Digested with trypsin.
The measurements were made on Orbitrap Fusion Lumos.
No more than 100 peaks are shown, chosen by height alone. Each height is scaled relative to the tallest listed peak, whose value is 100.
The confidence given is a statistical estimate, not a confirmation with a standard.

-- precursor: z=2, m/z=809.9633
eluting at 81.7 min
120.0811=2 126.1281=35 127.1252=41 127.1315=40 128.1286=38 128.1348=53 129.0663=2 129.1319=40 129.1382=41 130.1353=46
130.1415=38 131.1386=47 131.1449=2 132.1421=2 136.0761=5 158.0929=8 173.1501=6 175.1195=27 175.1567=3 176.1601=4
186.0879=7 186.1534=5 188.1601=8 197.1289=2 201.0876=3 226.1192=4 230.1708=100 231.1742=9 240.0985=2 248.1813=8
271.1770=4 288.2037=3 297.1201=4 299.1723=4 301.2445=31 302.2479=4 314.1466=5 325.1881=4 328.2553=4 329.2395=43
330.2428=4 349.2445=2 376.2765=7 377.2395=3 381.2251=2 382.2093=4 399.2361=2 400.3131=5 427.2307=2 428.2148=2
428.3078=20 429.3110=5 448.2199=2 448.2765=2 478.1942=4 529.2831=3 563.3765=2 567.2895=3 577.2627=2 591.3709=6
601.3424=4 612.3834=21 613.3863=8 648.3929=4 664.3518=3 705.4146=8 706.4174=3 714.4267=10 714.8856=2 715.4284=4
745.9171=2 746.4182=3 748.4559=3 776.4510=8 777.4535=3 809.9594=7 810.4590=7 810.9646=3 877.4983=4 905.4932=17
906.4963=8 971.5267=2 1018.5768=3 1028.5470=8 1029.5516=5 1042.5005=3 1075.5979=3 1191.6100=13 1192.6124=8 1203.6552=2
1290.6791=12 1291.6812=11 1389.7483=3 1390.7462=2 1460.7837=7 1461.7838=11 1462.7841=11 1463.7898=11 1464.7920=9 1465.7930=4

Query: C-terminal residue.
Arginine, i.e. R.

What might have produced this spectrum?
[TMT6plex]-VVYGGAEIGQQIR, confident

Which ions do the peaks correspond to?
ion	m/z
y1	175.1195
y2	288.2037
y5	601.3424
y6	714.4267
y9	971.5267
y10	1028.5470
y11	1191.6100
y12	1290.6791
b1	329.2395
b2	428.3078
b3	591.3709
b4	648.3929
b5	705.4146
b6	776.4510
b7	905.4932
b8	1018.5768
b9	1075.5979
b10	1203.6552
y1-NH3	158.0929
y2-NH3	271.1770
y3-NH3	399.2361
a1	301.2445
a2	400.3131
a3	563.3765
a6	748.4559
a7	877.4983
prec^2	809.9594
internal-GA	129.0663
internal-GQ	186.0879
internal-AE	201.0876
internal-IGQ	299.1723
internal-GQQ	314.1466
internal-IGQQ	427.2307
internal-EIGQ	428.2148
imm Y	136.0761
tag ion	230.1708
reporter	126.1281
reporter	127.1252
reporter	127.1315
reporter	128.1286
reporter	128.1348
reporter	129.1319
reporter	129.1382
reporter	130.1353
reporter	130.1415
reporter	131.1386
reporter	131.1449
reporter iso1	132.1421
tag ion iso1	231.1742
a1 iso1	302.2479
b1 iso1	330.2428
b2 iso1	429.3110
b5 iso1	706.4174
y6 iso1	715.4284
b6 iso1	777.4535
prec^2 iso1	810.4590
prec^2 iso2	810.9646
b7 iso1	906.4963
y10 iso1	1029.5516
y11 iso1	1192.6124
y12 iso1	1291.6812

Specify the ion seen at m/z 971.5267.
The identity of the m/z 971.5267 peak is y9: the last 9 residues (GAEIGQQIR), charge 1+.

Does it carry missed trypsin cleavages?
There are none.